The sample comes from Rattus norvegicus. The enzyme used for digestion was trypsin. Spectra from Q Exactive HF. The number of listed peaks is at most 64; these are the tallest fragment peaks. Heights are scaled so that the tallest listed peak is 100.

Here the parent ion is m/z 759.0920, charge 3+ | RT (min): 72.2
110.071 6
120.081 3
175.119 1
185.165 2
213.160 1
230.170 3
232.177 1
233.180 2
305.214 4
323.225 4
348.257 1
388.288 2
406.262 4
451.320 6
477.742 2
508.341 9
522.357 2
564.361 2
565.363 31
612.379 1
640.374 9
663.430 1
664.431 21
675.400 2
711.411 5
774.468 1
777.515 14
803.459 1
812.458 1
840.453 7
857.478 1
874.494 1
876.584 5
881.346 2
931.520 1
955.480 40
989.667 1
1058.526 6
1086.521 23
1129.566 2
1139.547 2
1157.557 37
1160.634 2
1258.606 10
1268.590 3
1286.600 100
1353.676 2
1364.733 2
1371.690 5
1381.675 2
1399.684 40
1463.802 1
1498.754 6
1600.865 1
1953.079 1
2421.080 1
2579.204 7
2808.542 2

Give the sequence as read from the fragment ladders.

The uncharged mass of the precursor at m/z 759.0920 (3+) is 2274.254 Da.

y ladder (C-terminus first), start = water + proton (19.018):
y1 451.320: +432.302 = K(+304.21)
y2 508.341: +57.021 = G
y3 565.363: +57.022 = G
y4 664.431: +99.068 = V
y5 777.515: +113.084 = L/I
y6 876.584: +99.069 = V
y7 989.667: +113.083 = L/I
MH+ exceeds the last y ion by 1285.59, corresponding to unidentified residues

b ions, from the N-terminus, starting at a proton (1.007):
b1 406.262: +405.255 = T with the terminal +304.21
b3 640.374: +234.112 = a gap, perhaps A + Y, or F + S, or H + P
b4 711.411: +71.037 = A
b5 840.453: +129.042 = E
b6 955.480: +115.027 = D
b7 1086.521: +131.041 = M
b8 1157.557: +71.036 = A
b9 1286.600: +129.043 = E
b10 1399.684: +113.084 = L/I
b11 1498.754: +99.070 = V

So far the sequence reads [+304.2071]-T(234.112 Da)AEDMAELVLVGGK[+304.2071], with masses in place of the unread parts. Leu and Ile weigh the same, so both are written L.

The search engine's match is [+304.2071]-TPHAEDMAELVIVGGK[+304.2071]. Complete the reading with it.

234.112 = PH (calculated 234.112)
Its calculated mass is 2274.254 Da, and the precursor gives 2274.254.

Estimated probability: 0.99
Ion assignments: 1286.600 = b9, 1399.684 = b10, 955.480 = b6, 1157.557 = b8, 565.363 = y3, 1086.521 = b7, 664.431 = y4, 777.515 = y5, 1258.606 = a9, 508.341 = y2, 640.374 = b3, 840.453 = b5, 451.320 = y1, 1058.526 = a7, 110.071 = Imm-H, 1498.754 = b11, 711.411 = b4, 1371.690 = a10, 876.584 = y6, 406.262 = b1, 305.214 = cleaved tag, 1268.590 = b9-H2O, 185.165 = internal LV-CO, 1381.675 = b10-H2O, 1139.547 = b8-H2O, 1129.566 = a8, 612.379 = a3, 213.160 = internal LV, 989.667 = y7, 812.458 = a5